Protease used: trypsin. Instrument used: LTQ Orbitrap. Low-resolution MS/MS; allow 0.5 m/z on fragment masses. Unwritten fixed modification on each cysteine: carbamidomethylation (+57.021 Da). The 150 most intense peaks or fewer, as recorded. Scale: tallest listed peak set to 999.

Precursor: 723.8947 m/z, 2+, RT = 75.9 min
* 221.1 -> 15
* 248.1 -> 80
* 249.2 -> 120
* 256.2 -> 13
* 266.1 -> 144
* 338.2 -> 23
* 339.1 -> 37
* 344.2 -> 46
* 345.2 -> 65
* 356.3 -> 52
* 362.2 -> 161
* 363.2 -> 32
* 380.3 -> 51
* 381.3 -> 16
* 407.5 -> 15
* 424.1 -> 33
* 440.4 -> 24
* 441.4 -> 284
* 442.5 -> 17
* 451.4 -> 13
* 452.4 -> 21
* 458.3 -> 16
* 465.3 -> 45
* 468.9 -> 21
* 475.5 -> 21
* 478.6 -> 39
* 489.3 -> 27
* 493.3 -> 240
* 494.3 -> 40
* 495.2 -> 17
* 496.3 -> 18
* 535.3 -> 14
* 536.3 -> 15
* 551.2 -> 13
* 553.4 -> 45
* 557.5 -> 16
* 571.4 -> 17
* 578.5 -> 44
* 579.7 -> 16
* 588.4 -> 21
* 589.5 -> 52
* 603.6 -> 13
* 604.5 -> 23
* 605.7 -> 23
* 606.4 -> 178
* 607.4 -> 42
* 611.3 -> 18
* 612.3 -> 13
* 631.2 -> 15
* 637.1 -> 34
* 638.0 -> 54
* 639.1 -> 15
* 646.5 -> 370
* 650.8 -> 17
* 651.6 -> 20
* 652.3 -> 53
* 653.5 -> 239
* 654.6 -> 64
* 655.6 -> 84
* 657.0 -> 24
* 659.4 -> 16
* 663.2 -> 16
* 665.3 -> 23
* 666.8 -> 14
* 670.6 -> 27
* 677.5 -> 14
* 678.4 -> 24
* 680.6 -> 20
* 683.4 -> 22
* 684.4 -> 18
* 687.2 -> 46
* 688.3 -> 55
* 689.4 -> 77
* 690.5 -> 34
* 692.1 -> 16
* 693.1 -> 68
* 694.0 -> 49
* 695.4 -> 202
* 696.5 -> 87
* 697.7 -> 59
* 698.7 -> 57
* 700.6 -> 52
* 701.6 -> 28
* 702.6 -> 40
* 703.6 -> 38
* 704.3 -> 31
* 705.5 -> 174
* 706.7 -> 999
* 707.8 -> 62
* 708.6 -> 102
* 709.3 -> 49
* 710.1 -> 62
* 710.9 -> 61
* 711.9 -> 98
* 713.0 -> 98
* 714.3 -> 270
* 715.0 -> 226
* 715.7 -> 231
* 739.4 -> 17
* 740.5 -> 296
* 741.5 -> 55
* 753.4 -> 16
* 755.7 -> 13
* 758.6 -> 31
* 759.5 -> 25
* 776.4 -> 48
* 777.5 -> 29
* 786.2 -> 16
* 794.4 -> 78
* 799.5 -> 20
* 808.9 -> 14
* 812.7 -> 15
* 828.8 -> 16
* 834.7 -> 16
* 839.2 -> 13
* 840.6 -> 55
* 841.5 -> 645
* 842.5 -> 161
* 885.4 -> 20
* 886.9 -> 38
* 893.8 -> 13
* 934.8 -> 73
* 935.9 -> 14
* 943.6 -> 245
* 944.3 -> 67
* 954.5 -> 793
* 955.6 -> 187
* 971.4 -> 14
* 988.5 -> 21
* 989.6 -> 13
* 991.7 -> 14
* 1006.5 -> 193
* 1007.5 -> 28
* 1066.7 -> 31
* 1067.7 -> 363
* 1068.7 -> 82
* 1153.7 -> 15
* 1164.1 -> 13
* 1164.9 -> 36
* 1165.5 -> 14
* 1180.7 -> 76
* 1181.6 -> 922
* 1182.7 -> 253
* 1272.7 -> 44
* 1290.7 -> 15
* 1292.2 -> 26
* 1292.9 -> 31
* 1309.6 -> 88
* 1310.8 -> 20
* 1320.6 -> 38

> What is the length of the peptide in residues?
Length: 12 residues.

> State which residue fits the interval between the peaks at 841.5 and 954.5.
Delta = 113.0; match: leucine or isoleucine (L/I) (residue mass 113.1).

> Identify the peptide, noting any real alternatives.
{"HQNIITSPDFLR[Label:13C(6)]": "very strong"}

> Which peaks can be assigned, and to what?
| m/z | ion |
|---|---|
| 441.4 | y3 |
| 653.5 | y5 |
| 740.5 | y6 |
| 841.5 | y7 |
| 954.5 | y8 |
| 1067.7 | y9 |
| 1181.6 | y10 |
| 655.6 | y11++ |
| 266.1 | b2 |
| 380.3 | b3 |
| 493.3 | b4 |
| 606.4 | b5 |
| 794.4 | b7 |
| 1006.5 | b9 |
| 646.5 | y11-H2O++ |
| 248.1 | b2-H2O |
| 249.2 | b2-NH3 |
| 362.2 | b3-H2O |
| 588.4 | b5-H2O |
| 689.4 | b6-H2O |
| 776.4 | b7-H2O |
| 988.5 | b9-H2O |
| 465.3 | a4 |
| 578.5 | a5 |
| 715.0 | p-H2O++ |
| 381.3 | b3 13C |
| 442.5 | y3 13C |
| 494.3 | b4 13C |
| 607.4 | b5 13C |
| 654.6 | y5 13C |
| 741.5 | y6 13C |
| 842.5 | y7 13C |
| 955.6 | y8 13C |
| 989.6 | b9-H2O 13C |
| 1007.5 | b9 13C |
| 1068.7 | y9 13C |
| 1182.7 | y10 13C |

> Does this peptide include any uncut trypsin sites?
Missed sites: 0.

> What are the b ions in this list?
b2, b3, b4, b5, b7 and b9.

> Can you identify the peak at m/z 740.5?
The annotation at m/z 740.5 is y6, which stands for the last 6 residues (SPDFLR), charge 1+.